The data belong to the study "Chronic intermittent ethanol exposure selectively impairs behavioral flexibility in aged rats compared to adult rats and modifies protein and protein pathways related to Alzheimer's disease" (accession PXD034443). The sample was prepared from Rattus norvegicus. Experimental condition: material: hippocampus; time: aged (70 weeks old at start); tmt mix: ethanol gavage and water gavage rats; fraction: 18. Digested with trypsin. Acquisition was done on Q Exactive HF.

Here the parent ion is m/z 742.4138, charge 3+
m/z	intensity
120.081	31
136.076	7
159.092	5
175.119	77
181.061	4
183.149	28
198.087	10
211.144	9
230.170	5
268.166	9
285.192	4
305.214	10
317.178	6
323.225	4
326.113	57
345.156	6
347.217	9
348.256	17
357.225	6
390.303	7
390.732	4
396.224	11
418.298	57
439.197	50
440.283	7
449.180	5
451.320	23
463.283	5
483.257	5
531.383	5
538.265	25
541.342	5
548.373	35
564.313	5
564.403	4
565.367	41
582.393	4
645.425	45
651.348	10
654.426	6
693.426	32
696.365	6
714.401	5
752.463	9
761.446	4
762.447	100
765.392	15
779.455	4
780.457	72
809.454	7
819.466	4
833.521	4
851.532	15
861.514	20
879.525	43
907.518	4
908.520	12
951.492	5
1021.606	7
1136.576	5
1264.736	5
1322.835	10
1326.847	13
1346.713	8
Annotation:
ion	m/z
y1	175.119
y2	326.113
y3	439.197
y4	538.265
y5	651.348
y6	765.392
y8	951.492
y10	1136.576
y12	1346.713
b1	418.298
b2	565.367
b3	693.426
b4	780.457
b5	879.525
b4-H2O	762.447
b5-H2O	861.514
a1	390.303
a4	752.463
a5	851.532
int. PI-CO	183.149
int. PI	211.144
int. PIG	268.166
int. PIGQ	396.224
int. NLVL	440.283
int. PIGQS	483.257
immonium F	120.081
intact tag	305.214
Rank 1: [TMTpro]-LFQSVPIGQSVNLVLC[Trioxidation]R
Conf.: 0.90
Calculated monoisotopic mass: 2224.2210 Da; Mass error: -0.7 ppm; Explained intensity: 71%; Bond coverage: 13 of 16; From protein: Membrane-associated guanylate kinase, WW and PDZ domain-containing protein 2 (Magi2, O88382); Protein positions: 492-508; Protein's organism: Rattus norvegicus; Measured neutral mass: 2224.220 Da; Residues the ladder does not order: P6-I7, G8-Q9, S10-V11